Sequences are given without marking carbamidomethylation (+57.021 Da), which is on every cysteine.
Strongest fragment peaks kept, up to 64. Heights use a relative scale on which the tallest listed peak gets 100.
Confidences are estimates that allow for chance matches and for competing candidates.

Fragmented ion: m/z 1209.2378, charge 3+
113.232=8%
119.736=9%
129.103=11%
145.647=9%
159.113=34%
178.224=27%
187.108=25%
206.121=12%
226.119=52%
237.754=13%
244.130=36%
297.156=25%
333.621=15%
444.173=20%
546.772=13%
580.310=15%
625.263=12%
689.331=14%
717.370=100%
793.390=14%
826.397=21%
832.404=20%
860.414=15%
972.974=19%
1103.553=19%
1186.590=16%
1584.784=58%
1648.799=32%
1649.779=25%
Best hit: SVGVGDDPVGESLENPQPQAPLGM[Oxidation]MTGLDHYIER selected as M+1, about even; alternatively SVGVGDDPVGESLENPQPQAPLGMM[Oxidation]TGLDHYIER selected as M+1, about even
Source protein: KN motif and ankyrin repeat domain-containing protein 1 (KANK1, Q14678); Position in protein: 796-829; Organism: Homo sapiens
Matched peaks under the best match: 580.31 = y4 | 717.37 = y5 | 832.40 = y6 | 1103.55 = y9 | 1648.80 = y14 | 860.41 = y15 2+ | 972.97 = y17 2+ | 187.11 = b2 | 244.13 = b3 | 826.40 = b9 | 1584.78 = y14-CH4SO | 226.12 = b3-H2O | 159.11 = a2 | 297.16 = internal PQA

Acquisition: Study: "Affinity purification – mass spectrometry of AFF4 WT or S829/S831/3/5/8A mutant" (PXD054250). The sample comes from Homo sapiens. The digest was prepared with trypsin. For these measurements the instrument was Orbitrap Fusion Lumos. Processing: isotope clusters collapsed and converted to charge 1; other peaks left as measured.